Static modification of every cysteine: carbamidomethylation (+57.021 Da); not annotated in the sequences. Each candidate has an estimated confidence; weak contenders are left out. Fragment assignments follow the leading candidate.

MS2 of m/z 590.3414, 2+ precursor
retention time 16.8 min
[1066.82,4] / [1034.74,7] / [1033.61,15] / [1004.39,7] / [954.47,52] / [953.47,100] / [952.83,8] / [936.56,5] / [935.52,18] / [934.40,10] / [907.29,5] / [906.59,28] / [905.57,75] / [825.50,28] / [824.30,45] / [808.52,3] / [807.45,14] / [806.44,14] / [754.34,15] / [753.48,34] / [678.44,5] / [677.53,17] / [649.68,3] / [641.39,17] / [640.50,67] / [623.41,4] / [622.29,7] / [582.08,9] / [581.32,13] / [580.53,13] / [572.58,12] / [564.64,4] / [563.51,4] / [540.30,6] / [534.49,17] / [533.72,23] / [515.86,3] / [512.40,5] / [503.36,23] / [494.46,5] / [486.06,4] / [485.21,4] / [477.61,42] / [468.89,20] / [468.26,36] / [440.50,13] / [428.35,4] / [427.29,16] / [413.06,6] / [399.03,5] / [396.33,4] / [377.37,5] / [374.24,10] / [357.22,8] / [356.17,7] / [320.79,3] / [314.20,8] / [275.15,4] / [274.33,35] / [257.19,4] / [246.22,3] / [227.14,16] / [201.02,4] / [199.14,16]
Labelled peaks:
m/z 953.47: y8
m/z 640.50: y5
m/z 954.47: y8 13C
m/z 824.30: y7
m/z 477.61: y8++
m/z 753.48: y6
m/z 825.50: y7 13C
m/z 503.36: y4
m/z 533.72: y9++
m/z 935.52: y8-H2O
m/z 677.53: b6
m/z 641.39: y5 13C
m/z 427.29: b4
m/z 199.14: a2
m/z 227.14: b2
m/z 1033.61: b9
m/z 754.34: y6 13C
m/z 806.44: b7
m/z 374.24: y3
m/z 934.40: b8
m/z 357.22: y3-NH3
m/z 622.29: y5-H2O
m/z 1034.74: b9 13C
m/z 540.30: b5
m/z 678.44: b6 13C
m/z 377.37: y6++
m/z 512.40: a5
m/z 1066.82: y9
m/z 485.21: y4-H2O
m/z 428.35: b4 13C
m/z 246.22: y2
m/z 320.79: y5++
Possible peptides: {"IIEAIHEQVK": "99%"}
Monoisotopic mass: 1178.6659 Da | Error: +2.0 ppm | Cleavages seen: 9 of 9 | Taxon: Acetobacterium wieringae | Order not shown by the fragments: none

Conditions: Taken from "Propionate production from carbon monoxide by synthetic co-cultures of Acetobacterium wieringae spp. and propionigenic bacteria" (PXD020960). The study covers Acetobacterium wieringae and Anaerotignum neopropionicum DSM 3847. Sample details: strain: Acetobacterium wieringae strain JM + Anaerotignum neopropionicum DSM 3847; material: cell pellet; treatment: carbon monoxide with 20 mM acetate; medium: basal medium with 1 mM formate, 0.1 g/L yeast extract, 20 mM acetate, CO/N2/CO2 (50:30:20) headspace; time: day 4; extract: SDS lysate, in-gel trypsin digest; fraction: gel slice 1. The protease here was trypsin. MS instrument: LTQ Orbitrap | fragmentation: CID. Expect fragment mass errors of up to 0.5 m/z.